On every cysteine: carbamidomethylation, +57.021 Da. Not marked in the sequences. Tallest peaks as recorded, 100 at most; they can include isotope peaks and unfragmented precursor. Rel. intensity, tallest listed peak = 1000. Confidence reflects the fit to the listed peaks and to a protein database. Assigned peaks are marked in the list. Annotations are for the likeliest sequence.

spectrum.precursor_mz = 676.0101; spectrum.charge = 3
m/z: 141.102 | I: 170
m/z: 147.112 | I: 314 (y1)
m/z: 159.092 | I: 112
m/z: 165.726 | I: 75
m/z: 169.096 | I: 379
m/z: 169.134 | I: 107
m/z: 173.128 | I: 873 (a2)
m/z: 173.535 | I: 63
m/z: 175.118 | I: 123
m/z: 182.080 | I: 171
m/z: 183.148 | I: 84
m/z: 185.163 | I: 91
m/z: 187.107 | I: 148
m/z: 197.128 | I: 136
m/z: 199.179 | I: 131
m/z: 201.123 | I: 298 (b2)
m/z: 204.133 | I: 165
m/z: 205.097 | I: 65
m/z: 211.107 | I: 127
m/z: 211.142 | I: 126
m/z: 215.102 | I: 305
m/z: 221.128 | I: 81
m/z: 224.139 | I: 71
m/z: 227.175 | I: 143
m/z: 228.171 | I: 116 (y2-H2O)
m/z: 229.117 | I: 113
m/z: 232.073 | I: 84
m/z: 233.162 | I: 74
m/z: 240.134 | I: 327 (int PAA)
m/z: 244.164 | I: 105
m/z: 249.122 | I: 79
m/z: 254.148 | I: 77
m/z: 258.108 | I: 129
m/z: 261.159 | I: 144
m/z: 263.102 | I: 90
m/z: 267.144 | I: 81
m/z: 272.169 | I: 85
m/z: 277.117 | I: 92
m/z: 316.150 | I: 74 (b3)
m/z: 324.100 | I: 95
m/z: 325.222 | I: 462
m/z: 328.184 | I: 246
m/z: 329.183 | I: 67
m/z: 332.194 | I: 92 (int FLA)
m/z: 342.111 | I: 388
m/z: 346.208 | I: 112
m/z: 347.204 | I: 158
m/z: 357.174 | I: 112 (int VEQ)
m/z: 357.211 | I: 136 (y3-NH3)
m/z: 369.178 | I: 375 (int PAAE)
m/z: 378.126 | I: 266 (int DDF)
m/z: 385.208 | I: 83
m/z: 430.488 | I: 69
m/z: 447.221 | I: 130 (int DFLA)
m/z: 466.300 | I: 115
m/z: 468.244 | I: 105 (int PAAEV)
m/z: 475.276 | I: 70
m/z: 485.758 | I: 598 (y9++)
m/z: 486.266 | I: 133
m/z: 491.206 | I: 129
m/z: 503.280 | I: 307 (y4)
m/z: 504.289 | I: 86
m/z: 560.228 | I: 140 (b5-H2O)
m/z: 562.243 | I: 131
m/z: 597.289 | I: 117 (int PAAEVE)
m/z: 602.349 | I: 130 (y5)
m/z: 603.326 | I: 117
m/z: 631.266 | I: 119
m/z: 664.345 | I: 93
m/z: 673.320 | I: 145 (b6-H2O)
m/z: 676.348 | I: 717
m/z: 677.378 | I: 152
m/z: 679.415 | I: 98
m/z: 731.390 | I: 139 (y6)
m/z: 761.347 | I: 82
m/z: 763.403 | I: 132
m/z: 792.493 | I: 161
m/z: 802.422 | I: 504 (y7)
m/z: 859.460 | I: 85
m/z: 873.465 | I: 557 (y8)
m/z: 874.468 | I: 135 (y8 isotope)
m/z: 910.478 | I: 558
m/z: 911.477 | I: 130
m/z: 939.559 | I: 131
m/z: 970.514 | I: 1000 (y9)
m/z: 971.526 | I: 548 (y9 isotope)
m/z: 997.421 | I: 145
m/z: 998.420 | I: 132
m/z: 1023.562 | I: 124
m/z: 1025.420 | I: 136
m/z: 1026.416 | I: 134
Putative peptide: SIDDFLAFFPAAEVEQVK (prob. 99%)
Mods: none; Molecular formula: C95H140N20O29; Calculated monoisotopic mass: 2025.0095 Da; Error: -0.5 ppm; Explained intensity: 44%; Bonds covered: 9 of 17; Organism: Phaeodactylum tricornutum; Precursor neutral mass: 2025.008 Da; Order taken from the database: S1-I2, D4-F9, E15-V17

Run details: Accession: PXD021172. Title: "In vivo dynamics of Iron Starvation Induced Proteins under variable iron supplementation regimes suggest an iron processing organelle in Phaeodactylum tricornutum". Organism of origin: Phaeodactylum tricornutum. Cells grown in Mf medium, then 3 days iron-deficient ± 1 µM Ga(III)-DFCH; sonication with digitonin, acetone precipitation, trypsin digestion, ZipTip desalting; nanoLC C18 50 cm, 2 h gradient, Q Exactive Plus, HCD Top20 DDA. Sample details: material: cells. Enzymatic digestion was performed using trypsin. Instrument | Q Exactive Plus.